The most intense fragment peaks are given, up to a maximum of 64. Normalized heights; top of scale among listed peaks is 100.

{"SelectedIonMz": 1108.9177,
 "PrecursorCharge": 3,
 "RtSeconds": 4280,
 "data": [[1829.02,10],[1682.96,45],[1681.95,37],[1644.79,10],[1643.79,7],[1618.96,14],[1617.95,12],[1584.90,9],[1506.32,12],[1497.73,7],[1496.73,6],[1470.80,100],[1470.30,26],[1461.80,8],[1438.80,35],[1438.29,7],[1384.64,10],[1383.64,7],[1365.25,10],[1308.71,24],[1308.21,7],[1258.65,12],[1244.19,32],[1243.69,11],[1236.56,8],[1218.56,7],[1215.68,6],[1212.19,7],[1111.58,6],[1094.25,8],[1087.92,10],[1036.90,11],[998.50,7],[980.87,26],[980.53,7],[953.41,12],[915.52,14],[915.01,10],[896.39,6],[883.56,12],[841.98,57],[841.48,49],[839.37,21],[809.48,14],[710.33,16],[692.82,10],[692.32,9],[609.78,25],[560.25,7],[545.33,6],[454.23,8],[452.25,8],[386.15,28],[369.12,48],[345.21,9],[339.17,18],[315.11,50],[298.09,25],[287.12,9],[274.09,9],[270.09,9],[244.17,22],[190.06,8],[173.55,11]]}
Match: [Carbamidomethyl]-C[Carbamidomethyl]PAPNLEGGPSVFIFPPNIKDVLM[Oxidation]ISLTPK [outside chance, 35%]; or anything else [favoured, 65%]
Measured neutral mass: 3323.731 Da
Marked peaks:
190.06  a1
244.17  y2
287.12  a2
315.11  b2
345.21  y3
386.15  b3
454.23  int. PNLE
545.33  y5
692.32  b6-H2O
710.33  b6
809.48  y15-CH4SO++
839.37  b7
841.48  y15++
841.98  y15++ isotope
896.39  b8
915.01  y16++
915.52  y16++ isotope
953.41  b9
980.53  y27+++
1218.56  b12-H2O
1236.56  b12
1243.69  y23++
1244.19  y23++ isotope
1308.21  y24++
1383.64  b13
1384.64  b13 isotope
1438.29  y27-CH4SO++
1461.80  y27-NH3++
1470.30  y27++
1496.73  b14
1497.73  b14 isotope
1584.90  y14
1617.95  y15-CH4SO
1618.96  y15-CH4SO isotope
1643.79  b15
1644.79  b15 isotope
1681.95  y15
1682.96  y15 isotope
1829.02  y16

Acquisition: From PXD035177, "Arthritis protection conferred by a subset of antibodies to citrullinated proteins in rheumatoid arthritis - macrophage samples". Sample origin: Mus musculus. The sample: material: macrophage protein extract; treatment: LPS stimulation overnight; dose: 500 ng/ml LPS; extract: immunoprecipitation with biotinylated monoclonal antibody. Proteins were cut into peptides with trypsin. Spectra were acquired by HCD fragmentation; the instrument was Orbitrap Fusion Lumos.